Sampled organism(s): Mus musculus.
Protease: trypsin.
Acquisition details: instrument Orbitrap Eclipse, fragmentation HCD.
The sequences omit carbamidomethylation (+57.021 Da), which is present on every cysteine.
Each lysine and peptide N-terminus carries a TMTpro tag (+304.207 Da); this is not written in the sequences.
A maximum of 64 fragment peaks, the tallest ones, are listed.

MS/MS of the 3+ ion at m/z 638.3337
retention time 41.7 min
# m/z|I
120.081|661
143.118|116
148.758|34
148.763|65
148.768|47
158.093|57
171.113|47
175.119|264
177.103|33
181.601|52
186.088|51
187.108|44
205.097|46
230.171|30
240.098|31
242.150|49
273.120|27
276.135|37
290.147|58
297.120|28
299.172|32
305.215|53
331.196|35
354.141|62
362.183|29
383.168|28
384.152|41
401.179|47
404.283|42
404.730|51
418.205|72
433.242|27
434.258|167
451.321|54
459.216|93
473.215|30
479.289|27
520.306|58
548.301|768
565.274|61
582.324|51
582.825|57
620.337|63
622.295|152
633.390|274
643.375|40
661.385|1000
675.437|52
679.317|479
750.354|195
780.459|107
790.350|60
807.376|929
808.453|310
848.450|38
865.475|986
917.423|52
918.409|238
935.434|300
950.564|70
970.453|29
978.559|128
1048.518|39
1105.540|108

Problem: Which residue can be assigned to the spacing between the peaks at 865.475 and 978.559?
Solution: The match is leucine or isoleucine (L/I): gap 113.084, residue mass 113.084.

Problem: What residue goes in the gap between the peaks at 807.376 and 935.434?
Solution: Observed difference: 128.058. Matching residue: glutamine (Q). Residue mass: 128.059.

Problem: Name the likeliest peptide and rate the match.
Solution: {"ENLFGLQGAGGFQDR": "firm"}

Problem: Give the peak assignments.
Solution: 175.119 y1; 290.147 y2; 418.205 y3; 565.274 y4; 622.295 y5; 679.317 y6; 750.354 y7; 807.376 y8; 935.434 y9; 1048.518 y10; 1105.540 y11; 434.258 b1; 548.301 b2; 661.385 b3; 808.453 b4; 865.475 b5; 978.559 b6; 158.093 y1-17; 273.120 y2-17; 401.179 y3-17; 790.350 y8-17; 917.423 y9-18; 918.409 y9-17; 459.216 y9-18^2; 643.375 b3-18; 848.450 b5-17; 520.306 a2; 633.390 a3; 780.459 a4; 950.564 a6; 143.118 int GL-28; 171.113 int GL; 177.103 int FG-28; 186.088 int QG; 205.097 int FG; 242.150 int LQ; 276.135 int FQ; 299.172 int GLQ; 120.081 immonium F; 305.215 whole tag